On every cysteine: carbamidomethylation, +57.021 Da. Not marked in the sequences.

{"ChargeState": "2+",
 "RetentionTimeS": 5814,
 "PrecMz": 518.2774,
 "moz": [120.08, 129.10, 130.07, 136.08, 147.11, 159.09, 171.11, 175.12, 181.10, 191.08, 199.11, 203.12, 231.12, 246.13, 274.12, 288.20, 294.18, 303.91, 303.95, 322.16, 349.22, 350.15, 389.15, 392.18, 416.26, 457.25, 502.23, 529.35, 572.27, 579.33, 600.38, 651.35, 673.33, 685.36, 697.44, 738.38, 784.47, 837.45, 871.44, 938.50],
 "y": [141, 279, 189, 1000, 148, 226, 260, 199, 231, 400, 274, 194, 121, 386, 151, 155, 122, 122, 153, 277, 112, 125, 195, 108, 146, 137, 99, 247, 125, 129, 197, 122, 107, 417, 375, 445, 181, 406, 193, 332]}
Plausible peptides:
- PTVSFSELR (confidence 99%)
PTMs: none
Precursor mass error: +0.6 ppm
Backbone bonds with an ion: 6 of 8
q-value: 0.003
Organism: Mus musculus
Observed mass: 1034.540 Da
Peptide ends: one end was not made by the enzyme
Fragment assignments: [(120.08, "imm F"), (171.11, "a2"), (175.12, "y1"), (181.10, "b2-H2O"), (199.11, "b2"), (288.20, "y2"), (651.35, "y5"), (738.38, "y6"), (837.45, "y7"), (938.50, "y8")]

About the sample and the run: This sample is of Mus musculus origin. Sample conditions: genotype: wild type; health: healthy. enzyme=trypsin. Acquisition: HCD on Q Exactive HF-X.